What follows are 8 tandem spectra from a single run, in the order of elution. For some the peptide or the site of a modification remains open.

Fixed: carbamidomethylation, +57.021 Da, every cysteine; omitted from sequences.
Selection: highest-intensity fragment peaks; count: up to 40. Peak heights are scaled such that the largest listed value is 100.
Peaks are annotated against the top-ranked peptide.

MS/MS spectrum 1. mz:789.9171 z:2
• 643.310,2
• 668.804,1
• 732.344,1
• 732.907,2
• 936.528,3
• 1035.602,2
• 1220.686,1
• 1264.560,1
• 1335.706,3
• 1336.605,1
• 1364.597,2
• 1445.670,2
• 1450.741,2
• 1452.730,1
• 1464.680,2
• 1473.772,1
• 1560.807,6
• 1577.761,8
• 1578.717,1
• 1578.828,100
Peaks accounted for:
m/z 936.528: y(7)
m/z 1035.602: y(8) +V
m/z 1220.686: y(10) +GQ
m/z 1335.706: y(11) +D
m/z 643.310: b(6)
m/z 1578.828: precursor
Potential peptides:
#1 DKDGQVFLFRPEK, fairly confident
Theoretical neutral mass: 1577.8202 Da | Precursor mass error: -0.3 ppm | Backbone bonds with an ion: 4 of 12 | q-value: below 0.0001

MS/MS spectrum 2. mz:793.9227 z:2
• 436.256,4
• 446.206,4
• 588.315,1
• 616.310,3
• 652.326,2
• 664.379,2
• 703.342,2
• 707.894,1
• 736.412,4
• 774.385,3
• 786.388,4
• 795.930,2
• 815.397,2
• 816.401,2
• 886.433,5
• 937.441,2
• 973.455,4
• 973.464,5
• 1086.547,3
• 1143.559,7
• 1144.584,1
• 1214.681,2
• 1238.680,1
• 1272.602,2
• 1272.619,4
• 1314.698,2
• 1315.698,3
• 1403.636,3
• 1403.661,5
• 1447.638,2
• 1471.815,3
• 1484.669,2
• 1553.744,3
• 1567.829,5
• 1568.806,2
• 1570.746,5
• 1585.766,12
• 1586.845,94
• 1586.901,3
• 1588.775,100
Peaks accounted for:
m/z 1214.681: y(11)
m/z 664.379: y(12)^2+ +L
m/z 707.894: y(13)^2+ +S
m/z 1471.815: y(14) +G
m/z 736.412: y(14)^2+
m/z 1238.680: b(12)
m/z 1586.845: precursor
Potential peptides:
#1 DGSLVERPTIGLSDK, fairly confident
Theoretical neutral mass: 1585.8312 Da | Precursor mass error: -0.2 ppm | Backbone bonds with an ion: 5 of 14 | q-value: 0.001

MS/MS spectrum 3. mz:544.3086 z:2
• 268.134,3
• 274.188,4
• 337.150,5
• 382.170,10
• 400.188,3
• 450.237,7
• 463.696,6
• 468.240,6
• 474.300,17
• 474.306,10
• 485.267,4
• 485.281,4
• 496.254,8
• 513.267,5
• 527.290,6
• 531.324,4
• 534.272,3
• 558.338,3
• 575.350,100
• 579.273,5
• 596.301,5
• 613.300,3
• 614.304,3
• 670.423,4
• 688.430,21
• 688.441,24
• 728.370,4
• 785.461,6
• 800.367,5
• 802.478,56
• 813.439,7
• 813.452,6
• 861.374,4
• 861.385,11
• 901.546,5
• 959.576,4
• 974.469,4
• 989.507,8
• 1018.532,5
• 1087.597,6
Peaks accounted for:
m/z 274.188: y(2) +VR
m/z 474.306: y(4) +SI
m/z 575.350: y(5) +T
m/z 688.430: y(6) +I
m/z 802.478: y(7) +N
m/z 901.546: y(8) +V
m/z 400.188: b(4)
m/z 513.267: b(5) +I
m/z 614.304: b(6) +T
m/z 670.423: y(6)-18
m/z 785.461: y(7)-17
m/z 268.134: b(3)-18
m/z 382.170: b(4)-18
m/z 596.301: b(6)-18
Potential peptides:
#1 EGVNITSIVR, confident
Theoretical neutral mass: 1086.6033 Da | Precursor mass error: -0.6 ppm | Backbone bonds with an ion: 6 of 9 | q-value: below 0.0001

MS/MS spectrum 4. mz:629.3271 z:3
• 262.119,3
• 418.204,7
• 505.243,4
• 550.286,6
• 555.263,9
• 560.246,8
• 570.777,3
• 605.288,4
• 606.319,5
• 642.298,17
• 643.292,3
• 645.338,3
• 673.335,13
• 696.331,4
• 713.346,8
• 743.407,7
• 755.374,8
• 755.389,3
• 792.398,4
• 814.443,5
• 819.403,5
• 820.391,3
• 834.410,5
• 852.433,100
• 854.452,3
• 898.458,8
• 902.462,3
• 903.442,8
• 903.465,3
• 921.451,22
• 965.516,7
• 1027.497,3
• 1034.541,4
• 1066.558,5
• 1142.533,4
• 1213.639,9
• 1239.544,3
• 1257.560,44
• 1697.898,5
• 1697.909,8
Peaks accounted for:
m/z 418.204: y(4)
m/z 555.263: y(5) +H
m/z 642.298: y(6) +S
m/z 755.374: y(7) +L
m/z 852.433: y(8) +P
m/z 965.516: y(9) +I
m/z 1066.558: y(10) +T
m/z 1213.639: y(11) +F
m/z 1697.898: y(15)
m/z 560.246: b(5)
m/z 673.335: b(6) +I
m/z 820.391: b(7) +F
m/z 921.451: b(8) +T
m/z 1034.541: b(9) +I
m/z 834.410: y(8)-18
m/z 903.442: b(8)-18
m/z 819.403: b(15)-17^2+
m/z 645.338: a(6)
Potential peptides:
#1 GMKDQIFTIPLSHGEGR, confident
Theoretical neutral mass: 1884.9516 Da | Precursor mass error: +4.2 ppm | Backbone bonds with an ion: 10 of 16 | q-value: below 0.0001 | From protein: Phosphoribosylformylglycinamidine synthase (D1632_12975, A0A3M7L7D6)

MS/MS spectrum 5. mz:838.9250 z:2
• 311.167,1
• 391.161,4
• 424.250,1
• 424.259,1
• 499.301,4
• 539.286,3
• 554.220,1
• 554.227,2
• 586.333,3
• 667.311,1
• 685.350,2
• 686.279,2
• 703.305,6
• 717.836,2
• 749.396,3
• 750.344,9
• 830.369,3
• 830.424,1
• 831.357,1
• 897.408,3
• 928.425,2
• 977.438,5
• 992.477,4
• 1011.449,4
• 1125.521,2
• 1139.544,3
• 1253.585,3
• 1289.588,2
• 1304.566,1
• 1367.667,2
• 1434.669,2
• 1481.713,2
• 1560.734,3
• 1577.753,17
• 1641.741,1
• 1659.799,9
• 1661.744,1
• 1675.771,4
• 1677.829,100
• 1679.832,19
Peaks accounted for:
m/z 499.301: y(4)
m/z 586.333: y(5) +S
m/z 749.396: y(6) +Y
m/z 992.477: y(8) +NE
m/z 1139.544: y(9) +F
m/z 1253.585: y(10) +N
m/z 1577.753: y(13) +PNL
m/z 311.167: b(3) +VPN
m/z 424.259: b(4) +L
m/z 1560.734: y(13)-17
m/z 830.424: precursor-17^2+
Potential peptides:
#1 VPNLNFNEYSPINR, confident
Theoretical neutral mass: 1675.8318 Da | Precursor mass error: +2.2 ppm | Backbone bonds with an ion: 8 of 13 | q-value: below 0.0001 | From protein: Alpha/beta hydrolase (D1632_03905, A0A3M7LG72)

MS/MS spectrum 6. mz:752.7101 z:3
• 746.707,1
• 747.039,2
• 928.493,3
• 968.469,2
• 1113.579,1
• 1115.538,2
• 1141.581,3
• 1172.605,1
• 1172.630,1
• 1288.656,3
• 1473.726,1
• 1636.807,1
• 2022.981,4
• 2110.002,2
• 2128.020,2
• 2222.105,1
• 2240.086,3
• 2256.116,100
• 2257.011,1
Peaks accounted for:
m/z 968.469: y(9)
m/z 1115.538: y(10) +F
m/z 2128.020: y(18)
m/z 1141.581: b(9)
m/z 1288.656: b(10) +F
m/z 1473.726: b(12) +GQ
m/z 1636.807: b(13) +Y
m/z 2022.981: b(17)
m/z 2110.002: b(18) +S
m/z 1113.579: a(9)
m/z 746.707: precursor-18^3+
m/z 747.039: precursor-17^3+
m/z 2256.116: precursor
Potential peptides:
#1 KGDLKEFWHFGQYLSADSK, fairly confident
Theoretical neutral mass: 2255.1011 Da | Precursor mass error: +3.3 ppm | Backbone bonds with an ion: 7 of 18 | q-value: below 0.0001

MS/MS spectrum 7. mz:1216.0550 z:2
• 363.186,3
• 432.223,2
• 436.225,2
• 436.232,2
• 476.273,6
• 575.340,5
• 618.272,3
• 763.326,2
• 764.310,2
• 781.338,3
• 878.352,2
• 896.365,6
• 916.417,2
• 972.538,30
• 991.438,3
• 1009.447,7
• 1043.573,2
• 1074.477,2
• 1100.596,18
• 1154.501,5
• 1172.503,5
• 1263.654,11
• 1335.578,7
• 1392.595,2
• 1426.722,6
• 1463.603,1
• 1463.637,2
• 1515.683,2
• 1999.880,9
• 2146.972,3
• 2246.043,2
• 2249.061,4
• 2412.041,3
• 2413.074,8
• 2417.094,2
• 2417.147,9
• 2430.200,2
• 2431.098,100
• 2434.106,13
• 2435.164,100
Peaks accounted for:
m/z 436.232: y(3) +FNR
m/z 1515.683: y(12)
m/z 1999.880: y(17)
m/z 2146.972: y(18) +F
m/z 2246.043: y(19) +V
m/z 432.223: b(4)
m/z 916.417: b(9)
m/z 991.438: y(17)-18^2+
m/z 2431.098: precursor
Potential peptides:
#1 GQVFPGDTNPYDNGEQYIFNR, fairly confident
Theoretical neutral mass: 2430.0877 Da | Precursor mass error: +3.2 ppm | Backbone bonds with an ion: 5 of 20 | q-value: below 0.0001 | From protein: Cell surface protein SprA (sprA, A0A3M7TB84)

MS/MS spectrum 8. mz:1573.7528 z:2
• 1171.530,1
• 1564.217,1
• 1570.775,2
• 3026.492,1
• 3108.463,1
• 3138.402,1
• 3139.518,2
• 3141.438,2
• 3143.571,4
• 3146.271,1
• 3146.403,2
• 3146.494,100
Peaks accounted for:
m/z 1171.530: b(11)
m/z 3146.494: precursor
Potential peptides:
#1 YTISSYNVGADPANGVQIFSTSDGNNVEVK, tentative

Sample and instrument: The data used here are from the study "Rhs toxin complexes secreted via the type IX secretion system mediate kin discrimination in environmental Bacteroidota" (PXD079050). Sample from Chryseobacterium nematophagum. The sample: material: culture supernatant (secreted proteins); genotype: wild type; time: overnight culture; extract: TCA precipitation. Digestion was done with trypsin. The peptides were measured on timsTOF HT.